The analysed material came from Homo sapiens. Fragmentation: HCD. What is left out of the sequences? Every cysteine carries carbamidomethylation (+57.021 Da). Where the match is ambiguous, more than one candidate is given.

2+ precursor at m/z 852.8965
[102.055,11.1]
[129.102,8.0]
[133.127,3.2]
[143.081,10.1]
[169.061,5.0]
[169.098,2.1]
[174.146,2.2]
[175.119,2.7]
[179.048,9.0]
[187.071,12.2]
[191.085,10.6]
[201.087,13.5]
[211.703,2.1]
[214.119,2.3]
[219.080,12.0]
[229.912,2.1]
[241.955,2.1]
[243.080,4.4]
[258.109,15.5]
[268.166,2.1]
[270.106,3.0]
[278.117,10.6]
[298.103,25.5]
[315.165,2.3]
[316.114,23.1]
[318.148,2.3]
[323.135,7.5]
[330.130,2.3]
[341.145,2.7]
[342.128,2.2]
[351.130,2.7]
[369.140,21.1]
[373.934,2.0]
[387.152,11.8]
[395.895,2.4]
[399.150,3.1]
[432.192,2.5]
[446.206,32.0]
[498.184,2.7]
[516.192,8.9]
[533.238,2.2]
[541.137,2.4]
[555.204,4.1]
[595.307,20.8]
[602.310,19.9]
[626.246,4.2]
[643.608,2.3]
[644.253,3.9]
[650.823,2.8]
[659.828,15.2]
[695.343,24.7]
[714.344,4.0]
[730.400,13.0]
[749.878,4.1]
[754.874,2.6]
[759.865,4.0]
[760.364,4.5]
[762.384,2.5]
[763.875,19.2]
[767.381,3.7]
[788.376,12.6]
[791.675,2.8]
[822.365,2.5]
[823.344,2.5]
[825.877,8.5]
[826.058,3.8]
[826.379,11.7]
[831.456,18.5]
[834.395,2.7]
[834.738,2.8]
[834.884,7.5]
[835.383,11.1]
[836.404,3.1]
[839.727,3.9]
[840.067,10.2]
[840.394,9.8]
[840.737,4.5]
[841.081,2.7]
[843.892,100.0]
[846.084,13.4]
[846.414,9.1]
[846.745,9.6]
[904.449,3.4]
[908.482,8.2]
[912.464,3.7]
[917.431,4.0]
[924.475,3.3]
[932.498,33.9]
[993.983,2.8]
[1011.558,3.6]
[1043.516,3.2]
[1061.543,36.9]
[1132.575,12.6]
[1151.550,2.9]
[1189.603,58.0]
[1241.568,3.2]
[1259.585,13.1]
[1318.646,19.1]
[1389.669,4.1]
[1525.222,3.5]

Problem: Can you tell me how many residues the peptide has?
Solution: Length: 16 residues.

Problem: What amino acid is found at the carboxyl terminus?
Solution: Cysteine (C).

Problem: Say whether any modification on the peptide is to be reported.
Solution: None.

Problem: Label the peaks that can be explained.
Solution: 843.89 p-H2O 2+; 1189.60 y11; 1061.54 y9; 932.50 y8; 446.21 y4; 298.10 b3-H2O; 695.34 y13 2+; 316.11 b3; 369.14 b4-H2O; 595.31 y11 2+; 602.31 y5; 763.88 b15 2+; 1318.65 y12; 831.46 y7; 258.11 int. GEA; 659.83 y12 2+; 201.09 int. EA; 1259.59 b12; 730.40 y6; 1132.58 y10; 788.38 y15 2+; 187.07 b2; 387.15 b4; 102.06 a1; 278.12 y2; 179.05 y1; 516.19 b5; 169.06 b2-H2O; 760.36 y14 2+ isotope; 626.25 b7-H2O; 1389.67 y13; 555.20 b6-H2O; 714.34 b14 2+; 759.87 y14 2+; 644.25 b7; 1241.57 b12-H2O; 650.82 y12-H2O 2+; 498.18 b5-H2O; 754.87 b15-H2O 2+; 330.13 int. EAE; 268.17 int. PAV; 169.10 int. PA

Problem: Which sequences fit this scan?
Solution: EGEAEGAETTKRPAVC
Certainty: 0.99
Next best: none

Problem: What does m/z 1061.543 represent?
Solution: The peak at m/z 1061.543 comes from y9, that is, the last 9 residues (ETTKRPAVC), charge 1+.